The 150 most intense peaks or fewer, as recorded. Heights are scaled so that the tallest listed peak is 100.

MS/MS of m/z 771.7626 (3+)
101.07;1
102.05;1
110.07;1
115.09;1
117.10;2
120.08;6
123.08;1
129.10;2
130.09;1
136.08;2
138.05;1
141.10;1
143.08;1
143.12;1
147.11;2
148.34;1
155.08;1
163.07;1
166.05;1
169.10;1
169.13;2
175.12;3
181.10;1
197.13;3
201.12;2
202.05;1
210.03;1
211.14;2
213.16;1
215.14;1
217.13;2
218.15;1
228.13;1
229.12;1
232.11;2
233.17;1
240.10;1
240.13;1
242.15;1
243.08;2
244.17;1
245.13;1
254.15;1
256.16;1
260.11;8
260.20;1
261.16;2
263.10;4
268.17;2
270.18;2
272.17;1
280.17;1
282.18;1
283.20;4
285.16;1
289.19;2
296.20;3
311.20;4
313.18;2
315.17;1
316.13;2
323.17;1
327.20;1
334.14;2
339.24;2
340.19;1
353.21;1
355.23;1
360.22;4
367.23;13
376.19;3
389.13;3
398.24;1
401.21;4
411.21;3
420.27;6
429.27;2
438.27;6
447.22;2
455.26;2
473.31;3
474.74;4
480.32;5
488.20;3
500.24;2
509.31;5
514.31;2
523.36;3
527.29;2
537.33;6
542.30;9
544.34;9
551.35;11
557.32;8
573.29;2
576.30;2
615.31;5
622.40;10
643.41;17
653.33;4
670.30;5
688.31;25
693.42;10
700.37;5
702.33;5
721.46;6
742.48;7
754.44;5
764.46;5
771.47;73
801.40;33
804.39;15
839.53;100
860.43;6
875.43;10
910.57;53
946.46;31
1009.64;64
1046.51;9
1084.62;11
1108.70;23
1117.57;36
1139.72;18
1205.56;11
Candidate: VC[+57.0215]PMSLLFDAAVVAPVVAIAAAK
Confidence: 99%
Modified residues: carbamidomethylation on C2 | Explained intensity: 56% | Bond coverage: 16 of 22 | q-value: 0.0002 | Source protein: Nitroreductase domain-containing protein (PPAR00522_LOCUS21423, A0A7S0VSV4) | Residues whose order the peaks leave open: V1-C2, P3-M4, S5-L6, F8-A11
Peak assignments: 115.09 int(AA-CO) | 120.08 imm(F) | 129.10 y1-H2O | 130.09 y1-NH3 | 141.10 int(AP-CO) | 143.08 int(AA) | 147.11 y1 | 169.10 int(AP) | 169.13 int(PV-CO) | 197.13 int(PV) | 201.12 y2-NH3 | 218.15 y2 | 232.11 a2 | 233.17 int(LF-CO) | 242.15 int(AAV) | 256.16 int(AIA) | 260.11 b2 | 261.16 int(LF) | 263.10 int(FD) | 268.17 int(VAP) | 270.18 int(AVV) | 289.19 y3 | 296.20 int(PVV) | 316.13 int(PMS) | 327.20 int(AIAA) | 334.14 int(FDA) | 355.23 int(VAIA) | 360.22 y4 | 367.23 int(VVAP) | 376.19 int(LFD) | 389.13 int(C[+57.0215]PM) | 420.27 y9++ | 447.22 int(LFDA) | 473.31 y5 | 480.32 int(PVVAI) | 488.20 b4 | 542.30 int(PMSLL) | 544.34 y6 | 551.35 int(PVVAIA) | 643.41 y7 | 670.30 b6-H2O | 688.31 b6 | 742.48 y8 | 801.40 b7 | 839.53 y9 | 910.57 y10 | 1009.64 y11 | 1108.70 y12 | 1205.56 b11

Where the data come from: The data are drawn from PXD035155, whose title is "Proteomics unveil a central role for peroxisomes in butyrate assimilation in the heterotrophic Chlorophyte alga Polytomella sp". Origin (species): Polytomella sp. SAG 198.80. Recorded for this sample: strain: SAG 198.80; material: cells; medium: HBP medium with butyrate (1 gC/L); time: exponential growth phase. The peptides result from digestion with trypsin. The instrument in this experiment was Q Exactive HF.